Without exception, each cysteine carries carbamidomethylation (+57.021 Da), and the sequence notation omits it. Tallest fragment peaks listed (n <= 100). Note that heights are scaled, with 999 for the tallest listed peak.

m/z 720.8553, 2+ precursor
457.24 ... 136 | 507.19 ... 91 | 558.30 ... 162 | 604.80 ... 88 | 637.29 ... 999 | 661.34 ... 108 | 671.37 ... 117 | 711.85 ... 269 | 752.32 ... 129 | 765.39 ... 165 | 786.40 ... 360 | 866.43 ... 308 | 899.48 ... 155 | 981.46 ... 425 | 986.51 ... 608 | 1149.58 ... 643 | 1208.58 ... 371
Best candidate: QYYSLDITYFK
How sure: 99%
Elemental formula: C70H97N13O20 | Monoisotopic mass: 1439.6973 Da | Explained intensity: 67% | Backbone bonds with an ion: 6 of 10 | From protein: COP9 signalosome complex subunit 5a (CSN5A, Q8LAZ7) | Taxon: Arabidopsis thaliana | Residues whose order the peaks leave open: Q1-Y2, I7-T8, Y9-K11
Matched peaks:
y3 457.24
y5 671.37
y6 786.40
y7 899.48
y8 986.51
y9 1149.58
b5-H2O 637.29
b6-H2O 752.32
parent-H2O++ 711.85

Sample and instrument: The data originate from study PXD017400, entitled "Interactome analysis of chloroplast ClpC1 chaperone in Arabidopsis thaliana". The biological material was derived from Arabidopsis thaliana. Sample conditions: material: rosette leaf, StrepTactin affinity eluate. Peptides were generated by digestion with trypsin. Measured on Q Exactive.